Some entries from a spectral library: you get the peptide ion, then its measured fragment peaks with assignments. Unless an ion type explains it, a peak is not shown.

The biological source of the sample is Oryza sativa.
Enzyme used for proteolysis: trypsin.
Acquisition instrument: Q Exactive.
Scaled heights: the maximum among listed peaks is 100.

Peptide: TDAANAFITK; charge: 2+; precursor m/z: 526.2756
(120.081 : 100.0) [immonium F]
(217.082 : 52.6) [b2]
(129.103 : 36.7) [y1-H2O]
(189.088 : 28.5) [a2]
(147.113 : 14.3) [y1]
(248.161 : 12.4) [y2]
(764.426 : 11.7) [y7]
(130.086 : 10.7) [y1-NH3]
(835.465 : 9.9) [y8]
(288.119 : 9.4) [b3]
(579.349 : 7.2) [y5]
Conf.: near certain, 98%

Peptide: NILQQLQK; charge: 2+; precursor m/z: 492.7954
(200.139 : 100.0) [a2]
(757.454 : 26.7) [y6]
(101.071 : 25.7) [immonium Q]
(370.209 : 16.9) [internal LQQ]
(228.135 : 16.2) [b2]
(627.347 : 11.0) [y5-NH3]
(147.113 : 5.3) [y1]
(258.143 : 5.3) [y2-NH3]
(499.290 : 5.1) [y4-NH3]
(129.102 : 4.5) [y1-H2O]
(275.170 : 4.0) [y2]
(130.087 : 3.9) [y1-NH3]
(644.369 : 3.8) [y5]
(257.161 : 3.7) [y2-H2O]
(388.257 : 2.8) [y3]
Conf.: very likely, 95%

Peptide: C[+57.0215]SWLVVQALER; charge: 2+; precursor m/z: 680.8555
(814.477 : 100.0) [y7]
(159.092 : 96.2) [immonium W]
(715.409 : 89.4) [y6]
(927.560 : 67.0) [y8]
(434.148 : 64.2) [b3]
(416.140 : 41.6) [b3-H2O]
(175.119 : 39.1) [y1]
(1113.641 : 37.3) [y9]
(248.070 : 32.9) [b2]
(220.075 : 25.8) [a2]
(272.175 : 22.3) [internal WL-CO]
(616.340 : 18.3) [y5]
(133.043 : 17.2) [a1]
(488.281 : 17.0) [y4]
(300.171 : 15.1) [internal WL]
(230.059 : 14.5) [b2-H2O]
(228.134 : 6.5) [internal VQ]
(274.118 : 6.3) [internal SW]
(101.071 : 6.1) [immonium Q]
(406.155 : 5.7) [a3]
(158.093 : 5.3) [y1-NH3]
(599.312 : 4.8) [y5-NH3]
(486.273 : 4.4) [internal SWLV]
(417.241 : 4.3) [y3]
Conf.: near certain, 99%